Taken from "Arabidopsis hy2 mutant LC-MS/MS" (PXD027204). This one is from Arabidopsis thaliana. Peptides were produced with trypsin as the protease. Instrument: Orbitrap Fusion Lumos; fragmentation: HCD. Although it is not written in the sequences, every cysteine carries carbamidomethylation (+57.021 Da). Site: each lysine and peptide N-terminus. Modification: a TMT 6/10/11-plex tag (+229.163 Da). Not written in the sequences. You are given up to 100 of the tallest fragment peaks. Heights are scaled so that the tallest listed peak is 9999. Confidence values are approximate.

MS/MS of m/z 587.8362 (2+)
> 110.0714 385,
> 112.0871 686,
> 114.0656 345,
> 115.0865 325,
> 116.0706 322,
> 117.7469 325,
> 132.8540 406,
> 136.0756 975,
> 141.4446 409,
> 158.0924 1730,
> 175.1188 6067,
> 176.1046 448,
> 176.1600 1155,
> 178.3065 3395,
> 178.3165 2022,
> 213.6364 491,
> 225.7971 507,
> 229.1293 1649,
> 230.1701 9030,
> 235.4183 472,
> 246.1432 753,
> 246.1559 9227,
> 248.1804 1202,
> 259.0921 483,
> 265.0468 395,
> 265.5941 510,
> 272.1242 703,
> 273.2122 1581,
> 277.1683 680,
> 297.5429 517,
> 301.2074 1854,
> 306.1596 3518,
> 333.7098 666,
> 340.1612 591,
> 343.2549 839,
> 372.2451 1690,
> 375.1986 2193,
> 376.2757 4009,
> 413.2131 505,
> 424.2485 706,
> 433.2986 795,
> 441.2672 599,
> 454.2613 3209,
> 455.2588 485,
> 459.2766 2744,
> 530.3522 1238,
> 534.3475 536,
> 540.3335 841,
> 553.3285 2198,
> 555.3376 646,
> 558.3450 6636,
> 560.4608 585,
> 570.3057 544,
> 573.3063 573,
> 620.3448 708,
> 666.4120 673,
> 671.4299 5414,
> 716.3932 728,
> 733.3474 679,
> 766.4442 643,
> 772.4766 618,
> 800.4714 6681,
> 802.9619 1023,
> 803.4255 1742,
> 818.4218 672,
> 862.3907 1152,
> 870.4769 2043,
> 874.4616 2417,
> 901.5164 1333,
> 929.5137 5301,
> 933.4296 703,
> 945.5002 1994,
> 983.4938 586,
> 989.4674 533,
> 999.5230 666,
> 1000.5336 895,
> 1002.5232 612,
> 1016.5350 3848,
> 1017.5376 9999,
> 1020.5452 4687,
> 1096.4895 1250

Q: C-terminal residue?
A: Arginine, R.

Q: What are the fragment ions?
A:
| m/z | ion |
|---|---|
| 175.1188 | y(1) +R |
| 246.1559 | y(2) +A |
| 375.1986 | y(3) +E |
| 716.3932 | y(6) +VIE |
| 803.4255 | y(7) +S |
| 874.4616 | y(8) +A |
| 301.2074 | b(1) +A |
| 372.2451 | b(2) +A |
| 459.2766 | b(3) +S |
| 558.3450 | b(4) +V |
| 671.4299 | b(5) +I |
| 800.4714 | b(6) +E |
| 929.5137 | b(7) +E |
| 158.0924 | y(1)-NH3 |
| 229.1293 | y(2)-NH3 |
| 441.2672 | b(3)-H2O |
| 540.3335 | b(4)-H2O |
| 273.2122 | a(1) |
| 530.3522 | a(4) |
| 772.4766 | a(6) |
| 901.5164 | a(7) |
| 259.0921 | int(EE) |
| 112.0871 | imm. R-NH3 |
| 230.1701 | intact tag |

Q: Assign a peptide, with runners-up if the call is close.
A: AASVIEEAR (firm, 99%)